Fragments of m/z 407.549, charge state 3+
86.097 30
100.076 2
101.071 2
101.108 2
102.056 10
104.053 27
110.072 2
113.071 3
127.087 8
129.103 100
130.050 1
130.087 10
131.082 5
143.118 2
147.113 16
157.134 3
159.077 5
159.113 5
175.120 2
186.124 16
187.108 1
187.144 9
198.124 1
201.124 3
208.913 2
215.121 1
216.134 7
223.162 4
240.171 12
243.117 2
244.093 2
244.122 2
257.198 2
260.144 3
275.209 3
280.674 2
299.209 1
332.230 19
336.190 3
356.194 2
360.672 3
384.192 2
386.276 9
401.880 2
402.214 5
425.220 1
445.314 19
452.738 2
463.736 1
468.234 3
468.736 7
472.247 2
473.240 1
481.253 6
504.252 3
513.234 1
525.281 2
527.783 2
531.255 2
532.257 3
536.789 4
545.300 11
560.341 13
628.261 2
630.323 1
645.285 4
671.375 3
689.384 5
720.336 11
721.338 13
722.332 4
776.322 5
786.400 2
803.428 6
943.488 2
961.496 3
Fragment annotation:
147.113 y1 +K
275.209 y2 +K
332.230 y3 +G
445.314 y4 +L
223.162 y4(2+)
560.341 y5 +D
280.674 y5(2+)
689.384 y6 +E
803.428 y7 +N
402.214 y7(2+)
452.738 y8(2+) +T
961.496 y9 +G
481.253 y9(2+)
545.300 y10(2+) +K
260.144 b2 +MK
532.257 b5 +GTN
776.322 b7 +ED
129.103 y1-H2O
130.087 y1-NH3
257.198 y2-H2O
671.375 y6-H2O
336.190 y6-H2O(2+)
786.400 y7-NH3
943.488 y9-H2O
472.247 y9-H2O(2+)
536.789 y10-NH3(2+)
243.117 b2-NH3
131.082 GT-CO internal
159.077 GT internal
186.124 KG internal
244.093 NE internal
299.209 LGK internal
86.097 immonium L/I
101.108 immonium K
102.056 immonium E
104.053 immonium M
Peptide: MKGTNEDLGKK
Confidence: near certain, 99%
Monoisotopic mass: 1219.6231 Da
Bonds covered: 10 of 10
Precursor neutral mass: 1219.625 Da
Residues whose order the peaks leave open: none

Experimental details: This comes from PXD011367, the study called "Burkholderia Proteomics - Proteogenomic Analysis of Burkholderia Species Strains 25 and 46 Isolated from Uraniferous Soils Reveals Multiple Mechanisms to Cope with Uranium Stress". Species sampled: Burkholderia sp. H5.7(2011). Proteins were subjected to digestion with trypsin. Measurements were performed with Q Exactive as the instrument.